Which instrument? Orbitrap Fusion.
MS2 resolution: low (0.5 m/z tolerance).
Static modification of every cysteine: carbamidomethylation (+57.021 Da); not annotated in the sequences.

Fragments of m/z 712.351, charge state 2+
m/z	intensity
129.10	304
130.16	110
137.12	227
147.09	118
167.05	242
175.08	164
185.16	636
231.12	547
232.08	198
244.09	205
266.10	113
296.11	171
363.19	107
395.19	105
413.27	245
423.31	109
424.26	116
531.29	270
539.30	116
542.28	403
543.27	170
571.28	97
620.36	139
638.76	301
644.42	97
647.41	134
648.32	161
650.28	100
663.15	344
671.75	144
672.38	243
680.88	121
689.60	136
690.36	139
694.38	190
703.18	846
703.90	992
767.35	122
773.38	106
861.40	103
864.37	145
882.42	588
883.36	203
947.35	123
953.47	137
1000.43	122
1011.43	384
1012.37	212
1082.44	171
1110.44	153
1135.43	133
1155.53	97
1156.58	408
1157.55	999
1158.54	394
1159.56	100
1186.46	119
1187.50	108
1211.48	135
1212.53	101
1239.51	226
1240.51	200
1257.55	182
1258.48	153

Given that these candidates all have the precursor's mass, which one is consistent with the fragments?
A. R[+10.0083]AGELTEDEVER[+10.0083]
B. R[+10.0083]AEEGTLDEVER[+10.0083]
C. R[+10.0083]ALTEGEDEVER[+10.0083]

Candidate A.

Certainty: confident, 99%
Fragment matches: 167.05: y1-H2O; 185.16: y1; 395.19: y3-H2O; 413.27: y3; 424.26: b4; 542.28: y4; 543.27: y4 13C; 703.18: prec-H2O^2; 767.35: b7; 864.37: b8-H2O; 882.42: b8; 883.36: b8 13C; 1000.43: y8; 1011.43: b9; 1012.37: b9 13C; 1110.44: b10; 1186.46: y10; 1187.50: y10 13C; 1239.51: b11; 1240.51: b11 13C; 1257.55: y11; 1258.48: y11 13C